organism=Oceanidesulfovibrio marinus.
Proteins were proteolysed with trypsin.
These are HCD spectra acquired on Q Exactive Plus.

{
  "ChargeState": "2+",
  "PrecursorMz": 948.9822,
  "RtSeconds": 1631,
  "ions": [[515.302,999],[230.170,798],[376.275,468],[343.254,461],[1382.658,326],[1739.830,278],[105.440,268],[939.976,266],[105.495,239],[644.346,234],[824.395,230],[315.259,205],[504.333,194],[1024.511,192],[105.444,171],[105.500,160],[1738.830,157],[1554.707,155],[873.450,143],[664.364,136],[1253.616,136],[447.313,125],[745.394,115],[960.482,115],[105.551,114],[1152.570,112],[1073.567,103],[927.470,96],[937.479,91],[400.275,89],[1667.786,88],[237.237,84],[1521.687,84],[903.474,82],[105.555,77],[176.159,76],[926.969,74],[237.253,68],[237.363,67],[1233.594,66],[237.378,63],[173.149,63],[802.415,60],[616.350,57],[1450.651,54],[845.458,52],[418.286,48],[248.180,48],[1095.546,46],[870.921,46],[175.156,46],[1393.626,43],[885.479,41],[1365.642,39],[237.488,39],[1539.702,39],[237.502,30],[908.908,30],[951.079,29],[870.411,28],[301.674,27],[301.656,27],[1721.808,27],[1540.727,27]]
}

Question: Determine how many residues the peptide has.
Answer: 14 amino acid residues.

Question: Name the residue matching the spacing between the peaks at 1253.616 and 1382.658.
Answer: A difference of 129.042 is observed; it matches glutamate (E), residue mass 129.043.

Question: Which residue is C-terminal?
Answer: K (lysine).

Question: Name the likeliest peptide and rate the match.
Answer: [TMT6plex]-IGDETGASIC[Carbamidomethyl]C[Carbamidomethyl]GAK[TMT6plex]
Match confidence: confident
Not ruled out: none

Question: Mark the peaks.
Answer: 230.170 = intact tag, 315.259 = a_1, 343.254 = b_1, 376.275 = y_1, 400.275 = b_2, 447.313 = y_2, 504.333 = y_3, 515.302 = b_3, 616.350 = a_4, 644.346 = b_4, 664.364 = y_4, 745.394 = b_5, 802.415 = b_6, 824.395 = y_5, 845.458 = a_7, 873.450 = b_7, 937.479 = y_6, 939.976 = parent-H2O++, 960.482 = b_8, 1024.511 = y_7, 1073.567 = b_9, 1095.546 = y_8, 1152.570 = y_9, 1233.594 = b_10, 1253.616 = y_10, 1365.642 = y_11-NH3, 1382.658 = y_11, 1393.626 = b_11, 1450.651 = b_12, 1521.687 = b_13, 1554.707 = y_13

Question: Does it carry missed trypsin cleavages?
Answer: Count: 0.

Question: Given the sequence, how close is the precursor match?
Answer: The error is +0.6 ppm, given a calculated m/z of 948.9816.

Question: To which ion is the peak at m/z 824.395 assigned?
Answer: Assignment for m/z 824.395: y_5, i.e. the last 5 residues (CCGAK), charge 1+.